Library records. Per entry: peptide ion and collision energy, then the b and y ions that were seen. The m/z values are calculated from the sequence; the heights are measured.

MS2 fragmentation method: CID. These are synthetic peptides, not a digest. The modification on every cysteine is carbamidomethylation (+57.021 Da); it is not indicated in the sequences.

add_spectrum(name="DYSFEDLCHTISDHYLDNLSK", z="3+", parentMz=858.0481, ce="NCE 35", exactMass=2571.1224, peakList=[(279.098, 6, "b2"), (347.229, 2, "y3"), (366.130, 5, "b3"), (426.727, 2, "y7++"), (461.272, 25, "y4"), (495.256, 21, "y8++"), (513.198, 2, "b4"), (552.770, 4, "y9++"), (576.299, 7, "y5"), (596.286, 11, "y10++"), (634.748, 1, "b10++"), (642.241, 7, "b5"), (652.828, 7, "y11++"), (689.383, 17, "y6"), (691.290, 6, "b11++"), (703.352, 11, "y12++"), (734.806, 3, "b12++"), (757.268, 6, "b6"), (771.881, 11, "y13++"), (792.320, 4, "b13++"), (851.896, 2, "y14++"), (852.446, 4, "y7"), (870.352, 2, "b7"), (908.438, 34, "y15++"), (942.381, 11, "b15++"), (965.952, 74, "y16++"), (989.505, 15, "y8"), (998.923, 6, "b16++"), (1030.382, 80, "b8"), (1056.436, 25, "b17++"), (1104.532, 73, "y9"), (1113.458, 8, "b18++"), (1147.523, 100, "y19++"), (1167.441, 3, "b9"), (1170.000, 18, "b19++"), (1191.564, 18, "y10"), (1213.516, 14, "b20++"), (1229.055, 2, "y20++"), (1268.489, 4, "b10"), (1304.648, 5, "y11"), (1381.573, 4, "b11"), (1405.696, 3, "y12"), (1583.632, 4, "b13")])

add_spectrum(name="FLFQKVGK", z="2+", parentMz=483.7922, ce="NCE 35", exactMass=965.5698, peakList=[(204.134, 1, "y2"), (261.160, 29, "b2"), (303.203, 1, "y3"), (353.716, 5, "y6++"), (410.739, 5, "b7++"), (431.298, 2, "y4"), (559.356, 4, "y5"), (706.425, 100, "y6"), (763.450, 2, "b6"), (819.509, 4, "y7"), (820.472, 2, "b7")])

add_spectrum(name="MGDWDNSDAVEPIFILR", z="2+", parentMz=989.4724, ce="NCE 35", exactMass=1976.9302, peakList=[(401.287, 4, "y3"), (490.175, 4, "b4"), (548.355, 11, "y4"), (586.837, 2, "y10++"), (605.202, 9, "b5"), (630.353, 2, "y11++"), (661.440, 2, "y5"), (719.245, 6, "b6"), (744.888, 1, "y13++"), (758.492, 100, "y6"), (806.277, 4, "b7"), (837.928, 8, "y14++"), (887.535, 71, "y7"), (895.441, 4, "y15++"), (921.304, 25, "b8"), (923.952, 10, "y16++"), (992.341, 3, "b9"), (1057.641, 22, "y9"), (1091.410, 29, "b10"), (1172.667, 13, "y10"), (1220.452, 40, "b11"), (1259.699, 12, "y11"), (1373.742, 14, "y12"), (1430.589, 9, "b13"), (1488.769, 15, "y13"), (1577.658, 3, "b14"), (1690.742, 6, "b15"), (1803.826, 3, "b16")])

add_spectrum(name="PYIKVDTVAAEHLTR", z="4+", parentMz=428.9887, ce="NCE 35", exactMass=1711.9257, peakList=[(175.119, 3, "y1"), (261.123, 10, "b2"), (263.658, 16, "y4++"), (276.167, 12, "y2"), (301.189, 4, "b5++"), (328.180, 3, "y5++"), (358.703, 17, "b6++"), (363.698, 9, "y6++"), (371.528, 2, "y10+++"), (374.207, 4, "b3"), (389.251, 26, "y3"), (399.217, 41, "y7++"), (404.551, 2, "y11+++"), (409.226, 5, "b7++"), (442.235, 18, "b12+++"), (447.249, 15, "y12+++"), (448.751, 13, "y8++"), (458.761, 2, "b8++"), (479.929, 6, "b13+++"), (484.944, 59, "y13+++"), (494.279, 4, "b9++"), (499.275, 20, "y9++"), (502.302, 3, "b4"), (513.612, 1, "b14+++"), (526.310, 11, "y4"), (529.798, 2, "b10++"), (539.298, 100, "y14+++"), (556.788, 14, "y10++"), (594.319, 4, "b11++"), (601.371, 2, "b5"), (606.323, 17, "y11++"), (655.352, 5, "y5"), (662.848, 4, "b12++"), (670.370, 10, "y12++"), (716.398, 1, "b6"), (726.389, 6, "y6"), (797.426, 10, "y7"), (817.445, 1, "b7")])

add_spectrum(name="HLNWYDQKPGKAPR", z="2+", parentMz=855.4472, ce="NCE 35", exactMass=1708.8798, peakList=[(251.150, 8, "b2"), (272.172, 6, "y2"), (343.209, 6, "y3"), (365.193, 6, "b3"), (441.269, 2, "y8++"), (471.304, 3, "y4"), (498.783, 2, "y9++"), (528.325, 2, "y5"), (551.273, 10, "b4"), (591.788, 5, "b9++"), (620.299, 4, "b10++"), (625.378, 74, "y6"), (673.354, 8, "y11++"), (684.346, 3, "b11++"), (714.336, 10, "b5"), (730.376, 28, "y12++"), (753.473, 20, "y7"), (768.391, 4, "b13++"), (786.918, 25, "y13++"), (829.363, 100, "b6"), (881.532, 91, "y8"), (957.421, 10, "b7"), (996.559, 27, "y9"), (1085.516, 31, "b8"), (1159.622, 28, "y10"), (1239.591, 1, "b10"), (1345.701, 21, "y11"), (1367.686, 7, "b11"), (1438.723, 3, "b12"), (1459.744, 26, "y12"), (1535.775, 2, "b13")])

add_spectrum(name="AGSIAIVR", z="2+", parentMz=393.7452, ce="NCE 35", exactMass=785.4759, peakList=[(129.066, 3, "b2"), (175.119, 8, "y1"), (216.098, 7, "b3"), (274.187, 19, "y2"), (286.200, 1, "y5++"), (329.182, 40, "b4"), (358.227, 2, "y7++"), (387.271, 41, "y3"), (400.219, 8, "b5"), (458.309, 100, "y4"), (513.303, 10, "b6"), (571.393, 14, "y5"), (612.372, 7, "b7"), (658.425, 12, "y6"), (715.446, 3, "y7")])

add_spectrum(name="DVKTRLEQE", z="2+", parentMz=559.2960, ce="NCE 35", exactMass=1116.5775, peakList=[(215.103, 3, "b2"), (276.119, 5, "y2"), (343.198, 1, "b3"), (421.740, 2, "b7++"), (444.245, 4, "b4"), (452.248, 64, "y7++"), (485.769, 22, "b8++"), (501.783, 100, "y8++"), (518.246, 2, "y4"), (600.346, 3, "b5"), (674.347, 7, "y5"), (713.430, 5, "b6"), (775.394, 32, "y6"), (842.473, 15, "b7"), (903.489, 11, "y7"), (970.532, 5, "b8")])